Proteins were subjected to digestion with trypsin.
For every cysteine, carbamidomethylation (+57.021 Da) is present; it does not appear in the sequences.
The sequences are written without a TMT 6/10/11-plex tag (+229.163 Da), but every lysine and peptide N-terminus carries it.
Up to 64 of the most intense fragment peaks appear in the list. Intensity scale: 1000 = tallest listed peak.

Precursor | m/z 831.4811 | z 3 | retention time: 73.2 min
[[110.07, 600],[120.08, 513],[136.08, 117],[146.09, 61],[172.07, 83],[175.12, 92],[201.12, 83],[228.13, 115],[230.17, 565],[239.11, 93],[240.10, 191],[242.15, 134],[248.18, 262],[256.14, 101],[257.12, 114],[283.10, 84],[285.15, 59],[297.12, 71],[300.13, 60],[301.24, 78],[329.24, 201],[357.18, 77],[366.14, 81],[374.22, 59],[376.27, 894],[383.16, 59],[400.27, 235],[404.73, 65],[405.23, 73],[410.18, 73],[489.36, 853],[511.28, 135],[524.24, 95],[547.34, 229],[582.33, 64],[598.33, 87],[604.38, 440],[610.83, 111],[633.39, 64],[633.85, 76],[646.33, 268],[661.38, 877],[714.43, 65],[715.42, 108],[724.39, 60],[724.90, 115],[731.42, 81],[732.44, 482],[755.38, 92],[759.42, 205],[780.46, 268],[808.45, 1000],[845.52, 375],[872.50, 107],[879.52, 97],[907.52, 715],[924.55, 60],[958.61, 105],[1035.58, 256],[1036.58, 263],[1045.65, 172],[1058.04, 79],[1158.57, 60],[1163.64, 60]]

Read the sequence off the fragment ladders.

The neutral mass of the precursor (m/z 831.4811, 3+) is 2491.421 Da.

Reading from the C-terminal end, the y series starts at water plus a proton (19.018):
y1 376.27: +357.25 = K(+229.16)
y2 489.36: +113.09 = L/I
y3 604.38: +115.02 = D
y4 732.44: +128.06 = Q
y5 845.52: +113.08 = L/I
y6 958.61: +113.09 = L/I
y7 1045.65: +87.04 = S
From the last y ion up to MH+: 1446.78 = residues not identified by this step

b ions in order from the N-terminus, measured from a proton (1.007):
b1 329.24: +328.23 = V with the terminal +229.16
b2 400.27: +71.03 = A
b3 547.34: +147.07 = F
b4 661.38: +114.04 = N
b5 808.45: +147.07 = F
b6 907.52: +99.07 = V
b7 1035.58: +128.06 = Q
b8 1163.64: +128.06 = Q

The complement of y 1045.65 lies 284.15 from b 1163.64: a gap (could be F + H, or Q + R, in either order)

Result: VAFNFVQQ{284.15}SLLQDLK, incomplete where a mass is shown. Each L may be isoleucine.

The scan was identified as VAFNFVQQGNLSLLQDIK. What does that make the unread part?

GNL weighs 284.148, for the gap of 284.15.
The whole peptide comes to 2491.420 Da, against 2491.421 measured.

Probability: 99%
Identified fragments: {"y1": 376.27, "y2": 489.36, "y3": 604.38, "y4": 732.44, "y5": 845.52, "y6": 958.61, "y7": 1045.65, "b1": 329.24, "b2": 400.27, "b3": 547.34, "b4": 661.38, "b5": 808.45, "b6": 907.52, "b7": 1035.58, "b8": 1163.64, "y4-H2O": 714.43, "y4-NH3": 715.42, "a1": 301.24, "a4": 633.39, "a5": 780.46, "a6": 879.52, "internal GN": 172.07, "internal LS": 201.12, "internal VQ": 228.13, "internal LQ": 242.15, "internal QQ": 257.12, "internal GNL": 285.15, "internal QGN": 300.13, "internal LQD": 357.18, "imm(F)": 120.08, "tag ion": 230.17, "b7 isotope": 1036.58}